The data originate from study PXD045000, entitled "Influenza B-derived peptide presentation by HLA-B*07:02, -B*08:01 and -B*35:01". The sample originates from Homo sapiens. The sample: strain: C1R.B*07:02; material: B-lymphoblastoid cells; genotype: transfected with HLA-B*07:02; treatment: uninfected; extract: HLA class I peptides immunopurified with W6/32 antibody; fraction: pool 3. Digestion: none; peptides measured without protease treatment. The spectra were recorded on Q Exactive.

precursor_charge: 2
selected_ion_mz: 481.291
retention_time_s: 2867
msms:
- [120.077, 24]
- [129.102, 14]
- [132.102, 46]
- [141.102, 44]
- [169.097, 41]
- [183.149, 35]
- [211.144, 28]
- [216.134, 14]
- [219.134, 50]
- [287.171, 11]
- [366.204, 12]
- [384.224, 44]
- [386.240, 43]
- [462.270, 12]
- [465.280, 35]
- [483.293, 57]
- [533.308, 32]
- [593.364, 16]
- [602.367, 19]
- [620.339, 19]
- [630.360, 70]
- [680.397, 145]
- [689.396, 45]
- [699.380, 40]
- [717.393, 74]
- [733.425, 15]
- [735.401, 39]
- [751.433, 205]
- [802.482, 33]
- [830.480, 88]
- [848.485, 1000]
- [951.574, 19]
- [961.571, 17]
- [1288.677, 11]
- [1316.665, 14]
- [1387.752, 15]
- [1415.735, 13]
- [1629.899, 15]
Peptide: IPASKVFSL (very high)
Modified residues: none
Monoisotopic mass: 960.5644 Da
Residues the ladder does not order: K5-V6
Peak labels: {"y1": 132.102, "internal PA-CO": 141.102, "internal PA": 169.097, "a2": 183.149, "b2": 211.144, "internal SK": 216.134, "y2": 219.134, "internal ASK": 287.171, "y3": 366.204, "internal PASK": 384.224, "internal ASKV": 386.240, "internal SKVF": 462.270, "internal PASKV": 483.293, "y5": 593.364, "internal PASKVF": 630.360, "y6": 680.397, "y7-H2O": 733.425, "y7": 751.433, "a8": 802.482, "b8": 830.480, "y8": 848.485, "precursor": 961.571}